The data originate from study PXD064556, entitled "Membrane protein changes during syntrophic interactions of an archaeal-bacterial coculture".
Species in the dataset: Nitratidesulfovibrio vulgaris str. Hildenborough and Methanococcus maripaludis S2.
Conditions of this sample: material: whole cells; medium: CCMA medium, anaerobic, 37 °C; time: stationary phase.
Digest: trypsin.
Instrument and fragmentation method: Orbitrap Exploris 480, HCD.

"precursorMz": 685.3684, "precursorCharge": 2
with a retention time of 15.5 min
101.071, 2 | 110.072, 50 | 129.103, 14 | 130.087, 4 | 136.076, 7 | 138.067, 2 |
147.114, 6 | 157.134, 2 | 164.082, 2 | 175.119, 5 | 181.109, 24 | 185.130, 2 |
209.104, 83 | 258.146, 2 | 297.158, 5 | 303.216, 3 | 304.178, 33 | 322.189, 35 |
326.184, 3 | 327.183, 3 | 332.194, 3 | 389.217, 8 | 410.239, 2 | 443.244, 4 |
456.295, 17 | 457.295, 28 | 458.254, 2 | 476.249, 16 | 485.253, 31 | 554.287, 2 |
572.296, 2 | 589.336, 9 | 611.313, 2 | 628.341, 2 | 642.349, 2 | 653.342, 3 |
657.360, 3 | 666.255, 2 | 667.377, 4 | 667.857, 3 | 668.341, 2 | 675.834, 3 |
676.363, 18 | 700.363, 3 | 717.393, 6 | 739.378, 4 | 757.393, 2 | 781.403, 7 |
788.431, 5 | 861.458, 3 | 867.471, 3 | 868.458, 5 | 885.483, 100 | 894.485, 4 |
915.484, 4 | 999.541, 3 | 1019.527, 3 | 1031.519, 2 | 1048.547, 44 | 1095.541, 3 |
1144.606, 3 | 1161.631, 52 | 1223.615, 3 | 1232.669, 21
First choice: HALYPAQLSGGQK (0.99)
Modified residues: none
Monoisotopic mass: 1368.7150 Da
Error: +5.3 ppm
Taxon: Nitratidesulfovibrio vulgaris
Precursor neutral mass: 1368.722 Da
Annotated peaks: 147.114 (y1), 332.194 (y3), 389.217 (y4), 476.249 (y5), 589.336 (y6), 717.393 (y7), 788.431 (y8), 885.483 (y9), 443.244 (y9^2), 1048.547 (y10), 1161.631 (y11), 1232.669 (y12), 209.104 (b2), 322.189 (b3), 485.253 (b4), 653.342 (b6), 781.403 (b7), 894.485 (b8), 1223.615 (b12), 129.103 (y1-H2O), 130.087 (y1-NH3), 258.146 (y2-NH3), 700.363 (y7-NH3), 867.471 (y9-H2O), 868.458 (y9-NH3), 1031.519 (y10-NH3), 1144.606 (y11-NH3), 304.178 (b3-H2O), 181.109 (a2), 676.363 (precursor-H2O^2), 157.134 (internal AL-CO), 185.130 (internal AL), 297.158 (internal PAQ), 410.239 (internal PAQL), 101.071 (imm Q), 110.072 (imm H), 136.076 (imm Y)